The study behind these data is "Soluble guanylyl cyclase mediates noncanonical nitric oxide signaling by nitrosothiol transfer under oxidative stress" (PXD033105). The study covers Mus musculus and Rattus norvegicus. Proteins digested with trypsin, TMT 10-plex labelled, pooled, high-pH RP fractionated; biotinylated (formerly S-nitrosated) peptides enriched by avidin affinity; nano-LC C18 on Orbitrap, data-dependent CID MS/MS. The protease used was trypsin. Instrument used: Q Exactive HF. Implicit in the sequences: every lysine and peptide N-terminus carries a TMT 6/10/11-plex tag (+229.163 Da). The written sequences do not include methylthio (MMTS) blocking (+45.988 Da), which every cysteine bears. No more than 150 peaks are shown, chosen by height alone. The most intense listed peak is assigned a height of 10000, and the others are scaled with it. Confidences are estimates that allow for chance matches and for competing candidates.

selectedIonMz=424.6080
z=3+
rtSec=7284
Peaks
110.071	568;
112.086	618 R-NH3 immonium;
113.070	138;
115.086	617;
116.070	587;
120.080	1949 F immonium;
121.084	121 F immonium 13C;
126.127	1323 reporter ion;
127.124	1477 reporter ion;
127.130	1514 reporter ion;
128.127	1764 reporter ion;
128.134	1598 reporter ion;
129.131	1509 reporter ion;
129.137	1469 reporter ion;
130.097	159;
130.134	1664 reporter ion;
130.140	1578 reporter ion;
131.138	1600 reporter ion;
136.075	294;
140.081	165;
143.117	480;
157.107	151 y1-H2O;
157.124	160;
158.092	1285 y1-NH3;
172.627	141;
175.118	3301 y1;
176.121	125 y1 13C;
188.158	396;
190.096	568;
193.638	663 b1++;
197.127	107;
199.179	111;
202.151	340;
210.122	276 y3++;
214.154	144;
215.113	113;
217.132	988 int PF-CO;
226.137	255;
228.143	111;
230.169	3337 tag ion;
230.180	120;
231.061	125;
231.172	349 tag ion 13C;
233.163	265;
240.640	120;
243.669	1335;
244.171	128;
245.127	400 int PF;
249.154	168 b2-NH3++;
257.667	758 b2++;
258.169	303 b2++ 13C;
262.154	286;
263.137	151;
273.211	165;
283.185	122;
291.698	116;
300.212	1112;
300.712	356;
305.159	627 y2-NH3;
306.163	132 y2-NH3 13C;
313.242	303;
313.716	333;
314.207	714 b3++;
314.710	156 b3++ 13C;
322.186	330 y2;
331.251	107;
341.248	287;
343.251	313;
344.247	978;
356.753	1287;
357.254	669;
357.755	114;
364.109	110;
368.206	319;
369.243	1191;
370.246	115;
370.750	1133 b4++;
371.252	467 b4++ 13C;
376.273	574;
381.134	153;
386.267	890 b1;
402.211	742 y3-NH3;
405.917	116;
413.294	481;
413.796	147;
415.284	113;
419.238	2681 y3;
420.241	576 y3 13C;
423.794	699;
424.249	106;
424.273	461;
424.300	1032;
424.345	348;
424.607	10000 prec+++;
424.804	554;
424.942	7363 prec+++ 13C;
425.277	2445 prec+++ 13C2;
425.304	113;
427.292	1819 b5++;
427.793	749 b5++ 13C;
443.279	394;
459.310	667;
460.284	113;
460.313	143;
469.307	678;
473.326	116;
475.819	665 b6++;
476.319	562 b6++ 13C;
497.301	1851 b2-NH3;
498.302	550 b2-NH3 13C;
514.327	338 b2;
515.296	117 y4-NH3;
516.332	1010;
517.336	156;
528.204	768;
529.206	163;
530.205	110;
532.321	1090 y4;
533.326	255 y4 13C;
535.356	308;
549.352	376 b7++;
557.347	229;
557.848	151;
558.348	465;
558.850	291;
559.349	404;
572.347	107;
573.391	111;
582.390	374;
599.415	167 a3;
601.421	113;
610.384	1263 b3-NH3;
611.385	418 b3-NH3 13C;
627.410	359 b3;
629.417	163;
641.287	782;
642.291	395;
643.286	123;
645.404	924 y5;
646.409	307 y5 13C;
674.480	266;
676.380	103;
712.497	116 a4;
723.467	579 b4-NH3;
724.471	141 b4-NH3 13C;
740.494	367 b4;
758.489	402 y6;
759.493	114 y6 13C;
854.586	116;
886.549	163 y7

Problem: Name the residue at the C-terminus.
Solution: Residue: arginine (R).

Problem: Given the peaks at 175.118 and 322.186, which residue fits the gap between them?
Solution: Delta = 147.068; match: phenylalanine (F) (residue mass 147.068).

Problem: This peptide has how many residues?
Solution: 8 residues.

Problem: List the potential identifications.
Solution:
1) RQILLPFR (prob. 99%)

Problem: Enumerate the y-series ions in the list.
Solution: y1, y2, y3, y4, y5, y6 and y7.